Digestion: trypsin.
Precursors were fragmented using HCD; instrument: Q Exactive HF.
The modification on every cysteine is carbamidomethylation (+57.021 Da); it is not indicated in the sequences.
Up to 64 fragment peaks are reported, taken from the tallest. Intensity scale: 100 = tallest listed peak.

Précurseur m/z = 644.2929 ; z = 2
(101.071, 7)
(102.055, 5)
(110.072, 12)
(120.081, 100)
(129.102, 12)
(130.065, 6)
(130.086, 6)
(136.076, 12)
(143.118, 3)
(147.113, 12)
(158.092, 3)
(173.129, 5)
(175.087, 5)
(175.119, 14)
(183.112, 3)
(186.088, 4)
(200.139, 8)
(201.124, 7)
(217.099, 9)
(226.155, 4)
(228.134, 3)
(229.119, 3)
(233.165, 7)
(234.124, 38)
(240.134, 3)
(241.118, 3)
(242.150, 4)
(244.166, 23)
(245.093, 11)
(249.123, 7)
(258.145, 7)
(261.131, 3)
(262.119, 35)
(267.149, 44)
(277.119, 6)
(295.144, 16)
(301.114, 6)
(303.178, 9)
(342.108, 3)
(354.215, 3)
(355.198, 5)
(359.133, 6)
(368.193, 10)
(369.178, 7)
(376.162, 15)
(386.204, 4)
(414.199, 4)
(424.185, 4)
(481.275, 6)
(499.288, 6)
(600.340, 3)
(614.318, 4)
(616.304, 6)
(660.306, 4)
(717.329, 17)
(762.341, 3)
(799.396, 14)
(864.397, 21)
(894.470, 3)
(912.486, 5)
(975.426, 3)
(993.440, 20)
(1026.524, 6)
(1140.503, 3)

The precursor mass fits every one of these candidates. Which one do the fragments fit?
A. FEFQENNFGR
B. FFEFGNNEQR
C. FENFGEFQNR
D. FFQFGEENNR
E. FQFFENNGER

Option B, FFEFGNNEQR.

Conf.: secure
Annotated peaks:
* 120.081 = imm(F)
* 267.149 = a2
* 864.397 = y7
* 993.440 = y8
* 717.329 = y6
* 295.144 = b2
* 175.119 = y1
* 303.178 = y2
* 101.071 = imm(Q)
* 102.055 = imm(E)
* 424.185 = b3
* 660.306 = y5
* 975.426 = y8-H2O
* 1140.503 = y9
* 158.092 = y1-NH3